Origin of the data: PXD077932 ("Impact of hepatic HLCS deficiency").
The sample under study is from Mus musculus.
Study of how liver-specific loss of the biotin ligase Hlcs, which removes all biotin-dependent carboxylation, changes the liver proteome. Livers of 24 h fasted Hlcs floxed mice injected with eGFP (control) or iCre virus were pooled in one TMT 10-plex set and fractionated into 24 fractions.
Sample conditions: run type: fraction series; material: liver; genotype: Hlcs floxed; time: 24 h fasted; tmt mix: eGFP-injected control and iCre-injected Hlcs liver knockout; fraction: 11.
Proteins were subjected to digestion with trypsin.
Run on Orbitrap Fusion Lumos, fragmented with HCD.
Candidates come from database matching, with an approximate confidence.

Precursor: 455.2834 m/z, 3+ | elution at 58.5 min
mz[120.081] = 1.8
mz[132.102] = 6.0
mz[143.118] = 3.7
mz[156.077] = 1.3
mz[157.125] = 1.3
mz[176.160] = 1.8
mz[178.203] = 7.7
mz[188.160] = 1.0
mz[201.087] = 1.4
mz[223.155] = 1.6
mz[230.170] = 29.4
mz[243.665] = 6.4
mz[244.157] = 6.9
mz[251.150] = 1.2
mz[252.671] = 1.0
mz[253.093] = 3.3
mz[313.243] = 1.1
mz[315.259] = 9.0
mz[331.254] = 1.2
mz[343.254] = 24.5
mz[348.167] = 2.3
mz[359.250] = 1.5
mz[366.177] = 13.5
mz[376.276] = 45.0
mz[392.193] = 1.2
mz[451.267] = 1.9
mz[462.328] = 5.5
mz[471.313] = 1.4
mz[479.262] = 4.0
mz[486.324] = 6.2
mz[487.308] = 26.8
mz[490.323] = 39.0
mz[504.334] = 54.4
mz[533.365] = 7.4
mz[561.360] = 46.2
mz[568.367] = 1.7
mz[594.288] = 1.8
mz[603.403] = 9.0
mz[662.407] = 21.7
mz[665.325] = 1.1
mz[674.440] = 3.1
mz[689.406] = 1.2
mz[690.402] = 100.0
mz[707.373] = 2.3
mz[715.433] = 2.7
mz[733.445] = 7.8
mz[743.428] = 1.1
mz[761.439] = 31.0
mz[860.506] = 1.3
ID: [TMT6plex]-LFAEAVQK[TMT6plex]
Chance of being right: 99%
Elemental formula: C58[13C]8H108N12[15N]2O16
Calculated monoisotopic mass: 1362.8277 Da
Share of listed intensity explained: 87%
Cleavages seen: 7 of 7
Source protein: Carbamoyl-phosphate synthase [ammonia], mitochondrial (Cps1, Q8C196)
Observed mass: 1362.828 Da
Residues the ladder does not order: none
Labelled peaks: 690.402 is b4; 504.334 is y2; 561.360 is b3; 376.276 is y1; 490.323 is b2; 761.439 is b5; 230.170 is whole tag; 487.308 is y2-NH3; 343.254 is b1; 662.407 is a4; 315.259 is a1; 603.403 is y3; 733.445 is a5; 533.365 is a3; 244.157 is y2-NH3 2+; 486.324 is y2-H2O; 462.328 is a2; 674.440 is y4; 120.081 is imm. F; 359.250 is y1-NH3; 201.087 is int. AE; 860.506 is b6; 743.428 is b5-H2O; 252.671 is y2 2+